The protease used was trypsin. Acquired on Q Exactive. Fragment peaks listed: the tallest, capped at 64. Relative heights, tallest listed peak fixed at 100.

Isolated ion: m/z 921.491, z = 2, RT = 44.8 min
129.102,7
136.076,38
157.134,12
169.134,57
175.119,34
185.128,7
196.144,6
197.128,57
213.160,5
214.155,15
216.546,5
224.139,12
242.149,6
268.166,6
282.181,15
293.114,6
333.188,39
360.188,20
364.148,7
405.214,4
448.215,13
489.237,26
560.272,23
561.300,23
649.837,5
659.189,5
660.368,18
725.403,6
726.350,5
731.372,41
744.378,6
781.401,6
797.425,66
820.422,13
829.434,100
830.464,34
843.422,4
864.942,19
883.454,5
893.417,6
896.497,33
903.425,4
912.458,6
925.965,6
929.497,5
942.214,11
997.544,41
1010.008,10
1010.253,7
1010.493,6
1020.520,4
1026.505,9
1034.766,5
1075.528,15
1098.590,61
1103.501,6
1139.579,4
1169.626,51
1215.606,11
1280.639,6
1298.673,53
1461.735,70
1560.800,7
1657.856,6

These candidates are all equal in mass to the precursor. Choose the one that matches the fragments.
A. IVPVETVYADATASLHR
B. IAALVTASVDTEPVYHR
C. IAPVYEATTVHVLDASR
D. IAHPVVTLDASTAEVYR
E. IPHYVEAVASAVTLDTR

IAPVYEATTVHVLDASR, choice C.

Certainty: almost certain, 99%
Ions assigned: 136.076: Y immonium, 157.134: a2, 169.134: PV-CO internal, 175.119: y1, 185.128: b2, 197.128: PV internal, 213.160: VL internal, 268.166: APV internal, 282.181: b3, 293.114: YE internal, 333.188: y3, 364.148: YEA internal, 448.215: y4, 489.237: PVYE internal, 560.272: PVYEA internal, 561.300: y5, 649.837: y12²⁺, 660.368: y6, 731.372: y13²⁺, 797.425: y7, 820.422: y15-H2O²⁺, 829.434: y15²⁺, 864.942: y16²⁺, 896.497: y8, 997.544: y9, 1098.590: y10, 1169.626: y11, 1298.673: y12, 1461.735: y13, 1560.800: y14, 1657.856: y15